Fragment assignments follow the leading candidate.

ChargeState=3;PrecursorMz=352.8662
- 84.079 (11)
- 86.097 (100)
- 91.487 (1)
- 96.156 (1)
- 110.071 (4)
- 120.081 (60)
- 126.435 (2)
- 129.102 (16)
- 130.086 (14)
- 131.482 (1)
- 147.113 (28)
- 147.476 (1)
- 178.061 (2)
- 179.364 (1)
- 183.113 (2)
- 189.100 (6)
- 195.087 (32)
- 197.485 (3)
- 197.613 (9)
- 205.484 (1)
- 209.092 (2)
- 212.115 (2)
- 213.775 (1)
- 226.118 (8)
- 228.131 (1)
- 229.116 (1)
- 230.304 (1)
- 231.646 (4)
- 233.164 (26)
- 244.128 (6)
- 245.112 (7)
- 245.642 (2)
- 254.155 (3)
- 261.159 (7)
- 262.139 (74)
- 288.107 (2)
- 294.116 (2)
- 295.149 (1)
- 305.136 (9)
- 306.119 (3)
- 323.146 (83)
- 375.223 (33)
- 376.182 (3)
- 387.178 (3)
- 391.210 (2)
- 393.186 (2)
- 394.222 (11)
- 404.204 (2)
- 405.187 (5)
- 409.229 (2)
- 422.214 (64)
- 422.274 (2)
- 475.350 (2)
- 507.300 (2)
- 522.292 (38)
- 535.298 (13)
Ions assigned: {"147.113": "y1 +K", "262.139": "y2 +D", "375.223": "y3 +I", "522.292": "y4 +F", "195.087": "b2 +GH", "323.146": "b3 +Q", "422.214": "b4 +V", "535.298": "b5 +L", "129.102": "y1-H2O", "130.086": "y1-NH3", "244.128": "y2-H2O", "245.112": "y2-NH3", "305.136": "b3-H2O", "306.119": "b3-NH3", "404.204": "b4-H2O", "405.187": "b4-NH3", "295.149": "a3", "394.222": "a4", "507.300": "a5", "229.116": "internal ID", "233.164": "internal LF-CO", "261.159": "internal LF", "84.079": "Imm-K-NH3", "86.097": "Imm-L/I", "110.071": "Imm-H", "120.081": "Imm-F"}
Sequence: GHQVLFIDK
Chance of being right: 99%
Mods: none; Calculated mass: 1055.5764 Da; Precursor error: +0.4 ppm; Share of listed intensity explained: 90%; Bond coverage: 7 of 8; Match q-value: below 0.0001; Species: Sordaria macrospora; Measured neutral mass: 1055.577 Da

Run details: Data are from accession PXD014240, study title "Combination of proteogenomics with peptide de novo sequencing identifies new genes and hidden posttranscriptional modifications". Derived from Sordaria macrospora. Sample details: strain: R19027 (wild type); genotype: wild type; genome: PRJNA391581; material: mycelium; time: 7 days; medium: BMM liquid medium; method: trypsin digestion, pH 8. Proteins were cut into peptides with trypsin.